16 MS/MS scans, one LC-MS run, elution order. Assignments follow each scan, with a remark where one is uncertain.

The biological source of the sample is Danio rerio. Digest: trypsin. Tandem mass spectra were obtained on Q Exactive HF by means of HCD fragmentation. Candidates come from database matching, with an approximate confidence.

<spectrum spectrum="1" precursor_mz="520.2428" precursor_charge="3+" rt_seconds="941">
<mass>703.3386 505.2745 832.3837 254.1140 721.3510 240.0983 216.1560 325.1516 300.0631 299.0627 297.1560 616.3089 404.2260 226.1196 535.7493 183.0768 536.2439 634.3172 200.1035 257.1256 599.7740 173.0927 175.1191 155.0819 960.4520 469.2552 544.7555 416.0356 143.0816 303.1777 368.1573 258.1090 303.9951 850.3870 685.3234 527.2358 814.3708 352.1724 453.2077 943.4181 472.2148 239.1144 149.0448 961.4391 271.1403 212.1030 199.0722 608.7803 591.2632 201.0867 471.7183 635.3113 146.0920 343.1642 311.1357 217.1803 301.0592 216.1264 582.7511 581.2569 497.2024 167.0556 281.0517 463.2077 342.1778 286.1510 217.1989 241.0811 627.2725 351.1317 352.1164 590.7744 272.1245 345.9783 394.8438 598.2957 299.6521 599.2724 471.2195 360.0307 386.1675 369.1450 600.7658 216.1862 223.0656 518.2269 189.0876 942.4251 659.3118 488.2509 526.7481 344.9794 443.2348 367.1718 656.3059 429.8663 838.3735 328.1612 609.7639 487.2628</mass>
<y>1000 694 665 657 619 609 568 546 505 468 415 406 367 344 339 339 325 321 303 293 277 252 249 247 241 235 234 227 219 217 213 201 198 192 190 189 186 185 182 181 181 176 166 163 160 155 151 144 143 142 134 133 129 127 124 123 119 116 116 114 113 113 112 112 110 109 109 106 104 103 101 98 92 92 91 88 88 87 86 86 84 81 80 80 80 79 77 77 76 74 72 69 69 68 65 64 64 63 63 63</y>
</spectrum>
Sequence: no peptide assigned

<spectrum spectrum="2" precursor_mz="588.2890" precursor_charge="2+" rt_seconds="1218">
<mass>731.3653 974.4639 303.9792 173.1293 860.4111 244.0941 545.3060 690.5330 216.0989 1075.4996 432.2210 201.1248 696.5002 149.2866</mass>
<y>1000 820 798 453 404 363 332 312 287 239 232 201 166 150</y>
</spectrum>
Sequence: VTNEGEIQER isolated at M+1, probability 99%
Protein match: Rp1-like 1b (rp1l1b, E7F542)
Identified fragments: 173.1293 (a2+), 201.1248 (b2+), 216.0989 (TN internal), 244.0941 (NE internal), 432.2210 (y3+), 545.3060 (y4+), 731.3653 (y6+), 860.4111 (y7+), 974.4639 (y8+), 1075.4996 (y9+)

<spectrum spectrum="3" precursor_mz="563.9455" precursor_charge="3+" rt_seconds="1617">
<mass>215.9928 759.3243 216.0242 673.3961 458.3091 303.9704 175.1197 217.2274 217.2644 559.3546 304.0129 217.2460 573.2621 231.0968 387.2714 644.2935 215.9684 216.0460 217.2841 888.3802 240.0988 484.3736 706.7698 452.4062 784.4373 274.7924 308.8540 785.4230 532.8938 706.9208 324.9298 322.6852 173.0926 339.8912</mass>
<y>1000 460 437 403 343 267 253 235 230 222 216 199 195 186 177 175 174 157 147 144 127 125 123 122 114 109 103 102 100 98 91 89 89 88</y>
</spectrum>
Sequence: ERESAADEQNTAVLR isolated at M+1, probability 99%
Protein match: Coiled-coil-helix-coiled-coil-helix domain containing 6b isoform X1 (chchd6b, A0A8M2BFY9)
Identified fragments: 175.1197 (y1+), 387.2714 (y3+), 458.3091 (y4+), 559.3546 (y5+), 573.2621 (b5+), 644.2935 (b6+), 673.3961 (y6+), 759.3243 (b7+), 784.4373 (y7-NH3+), 888.3802 (b8+)

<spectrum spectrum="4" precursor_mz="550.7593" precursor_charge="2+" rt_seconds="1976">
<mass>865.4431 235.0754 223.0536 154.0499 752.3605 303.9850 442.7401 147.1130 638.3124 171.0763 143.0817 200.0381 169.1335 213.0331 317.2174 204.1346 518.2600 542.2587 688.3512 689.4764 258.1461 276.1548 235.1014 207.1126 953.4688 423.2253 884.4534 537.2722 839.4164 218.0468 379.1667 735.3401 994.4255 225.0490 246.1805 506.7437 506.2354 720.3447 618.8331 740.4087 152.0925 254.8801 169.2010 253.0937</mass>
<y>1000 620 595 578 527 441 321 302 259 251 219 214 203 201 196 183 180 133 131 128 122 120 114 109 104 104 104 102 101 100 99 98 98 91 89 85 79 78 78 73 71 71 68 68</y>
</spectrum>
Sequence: SM(ox)LNTNFEK isolated at M+1, probability 99%
Protein match: Sodium-driven chloride bicarbonate exchanger isoform X1 (slc4a10a, A0AC58GS41)
Identified fragments: 147.1130 (y1+), 171.0763 (b2-CH4SO+), 235.0754 (b2+), 258.1461 (y2-H2O+), 276.1548 (y2+), 423.2253 (y3+), 506.7437 (y8++), 518.2600 (prec-CH4SO++), 537.2722 (y4+), 638.3124 (y5+), 735.3401 (y6-NH3+), 752.3605 (y6+), 865.4431 (y7+)

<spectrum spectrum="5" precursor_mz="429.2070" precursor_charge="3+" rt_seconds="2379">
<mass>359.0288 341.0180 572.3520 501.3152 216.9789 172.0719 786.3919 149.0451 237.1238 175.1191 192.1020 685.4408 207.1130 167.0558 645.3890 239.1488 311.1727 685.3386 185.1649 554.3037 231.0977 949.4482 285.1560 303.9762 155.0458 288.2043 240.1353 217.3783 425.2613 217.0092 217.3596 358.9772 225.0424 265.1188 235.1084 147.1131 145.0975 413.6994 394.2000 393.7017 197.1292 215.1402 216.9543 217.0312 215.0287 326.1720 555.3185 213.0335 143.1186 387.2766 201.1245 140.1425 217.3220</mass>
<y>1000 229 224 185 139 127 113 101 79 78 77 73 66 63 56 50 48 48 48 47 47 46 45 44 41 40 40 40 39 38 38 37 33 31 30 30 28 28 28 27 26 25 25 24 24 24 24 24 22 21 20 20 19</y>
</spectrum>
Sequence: YTAYTMEHLR isolated at M+1, probability 90%
Protein match: Alpha-actinin-4 isoform X2 (actn4, A0A8M9QL95)
Identified fragments: 175.1191 (y1+), 237.1238 (a2+), 265.1188 (b2+), 288.2043 (y2+), 393.7017 (y6++), 394.2000 (y6++ 13C), 425.2613 (y3+), 554.3037 (y4+), 685.3386 (y5+), 786.3919 (y6+), 949.4482 (y7+)

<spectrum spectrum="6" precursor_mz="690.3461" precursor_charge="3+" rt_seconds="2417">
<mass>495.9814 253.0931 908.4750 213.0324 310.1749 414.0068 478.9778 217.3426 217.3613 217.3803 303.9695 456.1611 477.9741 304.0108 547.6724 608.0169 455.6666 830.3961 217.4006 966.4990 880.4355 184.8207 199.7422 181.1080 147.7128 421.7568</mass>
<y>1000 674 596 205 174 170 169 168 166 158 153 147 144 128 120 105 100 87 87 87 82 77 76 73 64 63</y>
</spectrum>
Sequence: HDPQGEIRPSPPGQYVYK isolated at M+1, probability 60%
Identified fragments: 253.0931 (b2+), 310.1749 (y2+), 830.3961 (b15++), 908.4750 (y16++)

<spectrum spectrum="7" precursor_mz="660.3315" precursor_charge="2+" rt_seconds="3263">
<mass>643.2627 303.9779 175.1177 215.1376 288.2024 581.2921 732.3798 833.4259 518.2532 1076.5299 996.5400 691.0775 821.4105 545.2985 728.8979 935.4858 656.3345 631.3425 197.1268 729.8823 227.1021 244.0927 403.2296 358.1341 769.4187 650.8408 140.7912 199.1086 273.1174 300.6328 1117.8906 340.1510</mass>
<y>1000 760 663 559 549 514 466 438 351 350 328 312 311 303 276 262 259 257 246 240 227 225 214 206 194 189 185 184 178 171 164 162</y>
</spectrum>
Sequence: ELDQTTLDDIR isolated at M+1, probability 99%
Protein match: 26S proteasome non-ATPase regulatory subunit 3 (psmd3, Q6NYV1)
Identified fragments: 175.1177 (y1+), 215.1376 (a2+), 288.2024 (y2+), 340.1510 (b3-H2O+), 403.2296 (y3+), 518.2532 (y4+), 631.3425 (y5+), 732.3798 (y6+), 833.4259 (y7+), 1076.5299 (y9+)

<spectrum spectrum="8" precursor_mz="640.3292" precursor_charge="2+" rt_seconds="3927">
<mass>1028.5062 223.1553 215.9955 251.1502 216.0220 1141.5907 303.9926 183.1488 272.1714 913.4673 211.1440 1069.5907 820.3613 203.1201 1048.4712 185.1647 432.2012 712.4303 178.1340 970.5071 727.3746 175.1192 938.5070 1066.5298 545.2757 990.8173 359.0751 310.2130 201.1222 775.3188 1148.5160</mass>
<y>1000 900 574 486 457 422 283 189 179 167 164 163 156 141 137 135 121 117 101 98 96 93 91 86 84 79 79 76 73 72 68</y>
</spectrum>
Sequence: HIDSVIEFYR isolated at M+1, probability 99%
Protein match: Kynurenine/alpha-aminoadipate aminotransferase, mitochondrial isoform X1 (aadat, A0AC58G314)
Identified fragments: 175.1192 (y1+), 223.1553 (a2+), 251.1502 (b2+), 727.3746 (y5+), 1028.5062 (y8+), 1141.5907 (y9+)

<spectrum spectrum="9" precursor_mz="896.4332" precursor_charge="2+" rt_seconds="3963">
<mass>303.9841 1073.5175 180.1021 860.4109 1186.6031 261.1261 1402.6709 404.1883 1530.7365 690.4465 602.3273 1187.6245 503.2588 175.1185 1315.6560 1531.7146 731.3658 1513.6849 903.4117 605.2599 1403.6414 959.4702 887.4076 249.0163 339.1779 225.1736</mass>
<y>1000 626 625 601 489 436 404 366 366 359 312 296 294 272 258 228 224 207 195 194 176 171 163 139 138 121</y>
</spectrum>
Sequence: LM(ox)QSELNVEEVVNDR isolated at M+1, probability 99%
Protein match: Protein MIX23 (mix23, Q6PBK1)
Identified fragments: 175.1185 (y1+), 261.1261 (b2+), 404.1883 (y3+), 503.2588 (y4+), 602.3273 (y5+), 605.2599 (b5+), 731.3658 (y6+), 860.4109 (y7+), 887.4076 (prec-NH3++), 959.4702 (y8+), 1073.5175 (y9+), 1186.6031 (y10+), 1315.6560 (y11+), 1402.6709 (y12+), 1530.7365 (y13+)

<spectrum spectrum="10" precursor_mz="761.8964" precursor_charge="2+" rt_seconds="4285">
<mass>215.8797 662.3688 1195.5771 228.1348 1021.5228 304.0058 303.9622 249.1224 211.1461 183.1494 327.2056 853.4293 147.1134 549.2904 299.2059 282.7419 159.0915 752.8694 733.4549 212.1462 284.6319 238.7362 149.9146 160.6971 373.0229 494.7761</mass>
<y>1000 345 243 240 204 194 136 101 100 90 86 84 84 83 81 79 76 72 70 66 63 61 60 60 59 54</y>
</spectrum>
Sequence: GGLVSSPAEFTIDTK isolated at M+1, probability 90%
Protein match: Filamin-B isoform X1 (flnba, A0AC58GU10)
Identified fragments: 147.1134 (y1+), 228.1348 (b3+), 299.2059 (a4+), 327.2056 (b4+), 853.4293 (y7+), 1021.5228 (y9+), 1195.5771 (y11+)

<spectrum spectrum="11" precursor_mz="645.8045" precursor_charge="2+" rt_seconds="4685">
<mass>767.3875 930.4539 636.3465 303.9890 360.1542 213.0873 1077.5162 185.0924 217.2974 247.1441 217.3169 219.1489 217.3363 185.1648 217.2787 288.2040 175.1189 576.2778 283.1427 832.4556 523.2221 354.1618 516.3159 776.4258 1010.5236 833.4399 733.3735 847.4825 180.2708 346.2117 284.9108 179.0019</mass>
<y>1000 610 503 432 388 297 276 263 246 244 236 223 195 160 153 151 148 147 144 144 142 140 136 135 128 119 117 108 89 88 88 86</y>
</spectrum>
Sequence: DPFYMGLYQR isolated at M+1, probability 99%
Protein match: NAD-dependent malic enzyme, mitochondrial isoform X1 (me2, A0AC58JIG3)
Identified fragments: 175.1189 (y1+), 185.0924 (a2+), 213.0873 (b2+), 360.1542 (b3+), 523.2221 (b4+), 636.3465 (y5+), 767.3875 (y6+), 930.4539 (y7+), 1077.5162 (y8+)

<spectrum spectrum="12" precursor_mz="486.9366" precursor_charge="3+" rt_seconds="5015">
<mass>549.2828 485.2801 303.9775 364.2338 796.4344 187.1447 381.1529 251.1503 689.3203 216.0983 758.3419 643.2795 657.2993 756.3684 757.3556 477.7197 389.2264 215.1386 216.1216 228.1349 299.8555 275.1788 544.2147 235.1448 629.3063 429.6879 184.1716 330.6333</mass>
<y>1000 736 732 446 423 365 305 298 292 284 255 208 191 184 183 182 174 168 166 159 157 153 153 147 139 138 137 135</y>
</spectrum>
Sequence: LHLIFDGIGAM(ox)VR isolated at M+1, probability 75%
Identified fragments: 228.1349 (GIG internal), 251.1503 (b2+), 364.2338 (b3+), 485.2801 (y5-CH4SO+), 549.2828 (y5+), 796.4344 (b7+)

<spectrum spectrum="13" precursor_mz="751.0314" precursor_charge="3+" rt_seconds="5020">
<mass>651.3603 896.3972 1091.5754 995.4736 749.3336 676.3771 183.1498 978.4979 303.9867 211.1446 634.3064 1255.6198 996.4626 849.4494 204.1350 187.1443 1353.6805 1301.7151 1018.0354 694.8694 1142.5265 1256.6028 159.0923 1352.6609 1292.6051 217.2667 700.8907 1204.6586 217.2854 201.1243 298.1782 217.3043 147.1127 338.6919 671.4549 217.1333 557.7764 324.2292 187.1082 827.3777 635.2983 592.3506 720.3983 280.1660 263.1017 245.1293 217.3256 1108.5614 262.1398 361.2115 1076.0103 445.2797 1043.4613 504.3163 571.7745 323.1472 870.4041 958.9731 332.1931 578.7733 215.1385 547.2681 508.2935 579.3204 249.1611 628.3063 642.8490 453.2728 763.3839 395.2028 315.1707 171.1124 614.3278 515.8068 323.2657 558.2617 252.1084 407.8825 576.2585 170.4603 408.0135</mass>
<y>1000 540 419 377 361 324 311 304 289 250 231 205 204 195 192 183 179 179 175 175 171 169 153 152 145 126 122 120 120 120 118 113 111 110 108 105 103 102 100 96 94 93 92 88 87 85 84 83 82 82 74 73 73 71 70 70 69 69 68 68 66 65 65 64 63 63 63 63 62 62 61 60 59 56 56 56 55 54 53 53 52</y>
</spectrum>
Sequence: VSM(ox)ELGGHAPFIVFDSADVDK isolated at M+1, probability 99%
Protein match: Succinate-semialdehyde dehydrogenase (aldh5a1, A0A0R4IIB7)
Identified fragments: 147.1127 (y1+), 187.1082 (b2+), 252.1084 (GGH internal), 262.1398 (y2+), 323.1472 (GGHA internal), 361.2115 (y3+), 547.2681 (y5+), 558.2617 (b5-H2O+), 571.7745 (b11++), 576.2585 (b5+), 628.3063 (b12++), 634.3064 (y6+), 749.3336 (y7+), 827.3777 (b8+), 896.3972 (y8+), 958.9731 (y18++), 995.4736 (b10+), 1076.0103 (y20++), 1108.5614 (y10+), 1142.5265 (b11+), 1255.6198 (b12+), 1352.6609 (y12+)

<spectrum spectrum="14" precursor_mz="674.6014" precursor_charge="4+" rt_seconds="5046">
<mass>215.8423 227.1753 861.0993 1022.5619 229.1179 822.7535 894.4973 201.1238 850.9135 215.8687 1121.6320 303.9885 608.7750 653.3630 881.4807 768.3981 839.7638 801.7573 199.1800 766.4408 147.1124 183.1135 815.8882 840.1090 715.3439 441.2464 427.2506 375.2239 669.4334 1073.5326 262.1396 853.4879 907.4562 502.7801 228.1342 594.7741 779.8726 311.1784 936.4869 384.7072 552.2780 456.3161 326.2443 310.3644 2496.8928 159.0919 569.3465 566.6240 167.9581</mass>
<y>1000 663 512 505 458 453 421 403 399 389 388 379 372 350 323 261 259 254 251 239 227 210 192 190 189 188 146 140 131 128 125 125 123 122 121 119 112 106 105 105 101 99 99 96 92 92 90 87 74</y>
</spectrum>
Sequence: IDSARPQILAAEENLHSM(ox)IVDLDK isolated at M+1, probability 99%
Protein match: MICOS complex subunit MIC60 (immt, Q6PFS4)
Identified fragments: 147.1124 (y1+), 201.1238 (a2+), 229.1179 (b2+), 262.1396 (y2+), 375.2239 (y3+), 384.7072 (b7++), 441.2464 (b8++), 715.3439 (y12++), 768.3981 (b7+), 779.8726 (y13++), 822.7535 (y22+++), 850.9135 (y15++), 853.4879 (a8+), 861.0993 (y23+++), 881.4807 (b8+), 907.4562 (y16++), 1073.5326 (y9+)

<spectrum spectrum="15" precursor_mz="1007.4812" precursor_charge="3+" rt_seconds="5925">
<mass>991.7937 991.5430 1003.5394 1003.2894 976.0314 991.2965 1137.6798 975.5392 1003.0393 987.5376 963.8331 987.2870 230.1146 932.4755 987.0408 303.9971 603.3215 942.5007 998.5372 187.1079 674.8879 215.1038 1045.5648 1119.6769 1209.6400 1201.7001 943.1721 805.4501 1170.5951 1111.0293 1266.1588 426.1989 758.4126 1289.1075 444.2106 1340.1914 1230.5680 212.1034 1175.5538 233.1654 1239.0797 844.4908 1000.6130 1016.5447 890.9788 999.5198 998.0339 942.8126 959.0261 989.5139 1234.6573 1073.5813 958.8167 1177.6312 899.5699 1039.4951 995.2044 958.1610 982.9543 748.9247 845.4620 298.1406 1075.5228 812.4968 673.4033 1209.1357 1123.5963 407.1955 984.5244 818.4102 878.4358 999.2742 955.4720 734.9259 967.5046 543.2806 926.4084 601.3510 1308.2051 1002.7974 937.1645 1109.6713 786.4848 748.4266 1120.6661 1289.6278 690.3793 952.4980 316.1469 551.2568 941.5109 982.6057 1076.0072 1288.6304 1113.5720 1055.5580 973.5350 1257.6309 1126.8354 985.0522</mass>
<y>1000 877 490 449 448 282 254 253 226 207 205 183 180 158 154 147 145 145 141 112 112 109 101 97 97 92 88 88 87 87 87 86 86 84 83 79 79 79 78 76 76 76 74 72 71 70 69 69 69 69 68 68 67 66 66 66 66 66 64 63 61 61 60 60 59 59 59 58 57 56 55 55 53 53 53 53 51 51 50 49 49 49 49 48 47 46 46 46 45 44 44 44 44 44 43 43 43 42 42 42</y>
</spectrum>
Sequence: DVTQVQEAAILFDMIQDM(ox)HSQPVMEK isolated at M+1, probability 45%; DVTQVQEAAILFDM(ox)IQDMHSQPVMEK isolated at M+1, probability 45%
The site of the modification is ambiguous.
Protein match: Phosphodiesterase (pde6c, Q6P4P8)
Identified fragments for the leading candidate: 187.1079 (a2+), 215.1038 (b2+), 298.1406 (b3-H2O+), 316.1469 (b3+), 407.1955 (y3+), 426.1989 (b4-H2O+), 444.2106 (b4+), 543.2806 (b5+), 603.3215 (y5+), 818.4102 (y7+), 926.4084 (y15++), 955.4720 (y8+), 982.9543 (y16++), 1039.4951 (y17++), 1230.5680 (y21-NH3++), 1239.0797 (y21++), 1288.6304 (y22++)

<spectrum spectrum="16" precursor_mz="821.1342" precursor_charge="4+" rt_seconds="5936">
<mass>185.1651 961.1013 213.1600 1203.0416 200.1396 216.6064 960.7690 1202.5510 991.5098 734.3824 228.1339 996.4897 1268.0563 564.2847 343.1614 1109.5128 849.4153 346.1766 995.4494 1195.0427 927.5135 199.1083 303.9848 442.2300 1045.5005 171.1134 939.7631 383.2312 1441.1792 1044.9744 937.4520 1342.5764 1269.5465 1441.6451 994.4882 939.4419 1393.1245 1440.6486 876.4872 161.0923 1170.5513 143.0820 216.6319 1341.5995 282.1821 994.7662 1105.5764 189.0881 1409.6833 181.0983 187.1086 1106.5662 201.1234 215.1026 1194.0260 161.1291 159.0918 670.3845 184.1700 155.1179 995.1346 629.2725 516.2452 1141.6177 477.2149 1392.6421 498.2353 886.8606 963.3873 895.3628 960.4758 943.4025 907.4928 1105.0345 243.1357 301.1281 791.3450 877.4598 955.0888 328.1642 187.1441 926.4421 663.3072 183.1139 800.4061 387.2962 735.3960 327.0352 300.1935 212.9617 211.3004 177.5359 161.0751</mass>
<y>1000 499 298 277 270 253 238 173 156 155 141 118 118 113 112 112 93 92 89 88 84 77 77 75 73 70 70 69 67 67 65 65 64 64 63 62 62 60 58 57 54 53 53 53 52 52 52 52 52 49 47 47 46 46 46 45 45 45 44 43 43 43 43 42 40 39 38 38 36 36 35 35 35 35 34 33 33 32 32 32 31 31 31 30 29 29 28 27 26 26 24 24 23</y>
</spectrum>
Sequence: VISTPTFMWETDYHYHYIFDGIGNM(ox)VK isolated at M+1, probability 99%
Protein match: ES1 protein, mitochondrial (es1, Q90257)
Identified fragments: 159.0918 (imm W), 185.1651 (a2+), 213.1600 (b2+), 228.1339 (GIG internal), 282.1821 (b3-H2O+), 300.1935 (b3+), 328.1642 (PTF-H2O internal), 343.1614 (DGIG internal), 346.1766 (PTF internal), 383.2312 (b4-H2O+), 477.2149 (PTFM internal), 564.2847 (y5+), 663.3072 (y16+++), 734.3824 (y7+), 849.4153 (y8+), 877.4598 (b8+), 960.7690 (y23+++), 961.1013 (y23+++ 13C), 996.4897 (y9+), 1044.9744 (y17++), 1045.5005 (b9-H2O+), 1109.5128 (y18++), 1170.5513 (y19-CH4SO++), 1194.0260 (y19-NH3++), 1202.5510 (y19++), 1268.0563 (y20++), 1341.5995 (y21++), 1392.6421 (y12-NH3+), 1409.6833 (y12+), 1440.6486 (y23++)